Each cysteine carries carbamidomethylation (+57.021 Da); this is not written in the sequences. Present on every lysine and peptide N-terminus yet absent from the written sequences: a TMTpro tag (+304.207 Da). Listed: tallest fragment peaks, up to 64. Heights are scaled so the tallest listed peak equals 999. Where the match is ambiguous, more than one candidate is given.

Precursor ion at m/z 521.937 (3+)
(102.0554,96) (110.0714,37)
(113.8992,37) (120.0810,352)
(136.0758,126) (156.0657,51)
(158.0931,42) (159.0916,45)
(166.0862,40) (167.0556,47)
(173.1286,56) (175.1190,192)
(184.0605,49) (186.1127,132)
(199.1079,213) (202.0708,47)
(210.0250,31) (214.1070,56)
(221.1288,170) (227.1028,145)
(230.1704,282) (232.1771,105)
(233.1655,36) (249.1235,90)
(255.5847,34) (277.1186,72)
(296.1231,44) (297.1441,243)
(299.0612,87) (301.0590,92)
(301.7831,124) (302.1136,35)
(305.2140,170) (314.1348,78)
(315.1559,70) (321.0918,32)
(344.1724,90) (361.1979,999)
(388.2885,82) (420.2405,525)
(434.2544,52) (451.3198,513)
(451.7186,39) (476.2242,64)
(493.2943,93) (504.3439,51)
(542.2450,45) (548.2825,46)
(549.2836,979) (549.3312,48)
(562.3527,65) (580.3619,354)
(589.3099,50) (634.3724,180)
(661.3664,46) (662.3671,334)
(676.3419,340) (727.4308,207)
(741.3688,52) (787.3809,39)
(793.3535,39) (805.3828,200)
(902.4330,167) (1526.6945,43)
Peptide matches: {"DELPESIDWR": "99%"}
PTMs: only the fixed ones; Calculated mass: 1562.7901 Da; Matched intensity: 55%; Cleavages seen: 9 of 9; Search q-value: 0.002; Neutral mass: 1562.789 Da; Residues whose order the peaks leave open: none
Peak labels: immonium E = 102.0554, y1-NH3 = 158.0931, immonium W = 159.0916, y1 = 175.1190, internal PE-CO = 199.1079, internal PE = 227.1028, internal PES-H2O = 296.1231, internal DW = 302.1136, tag ion = 305.2140, internal PES = 314.1348, y2-NH3 = 344.1724, y2 = 361.1979, b1 = 420.2405, y7 2+ = 451.7186, y3 = 476.2242, internal PESID = 542.2450, b2 = 549.2836, y4 = 589.3099, a3 = 634.3724, b3 = 662.3671, y5 = 676.3419, y6 = 805.3828, y7 = 902.4330

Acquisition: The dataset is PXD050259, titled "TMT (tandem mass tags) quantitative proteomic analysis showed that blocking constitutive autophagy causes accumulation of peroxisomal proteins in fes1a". Sample organism: Arabidopsis thaliana. The peptides result from digestion with trypsin. MS/MS on Q Exactive HF, fragmentation by HCD.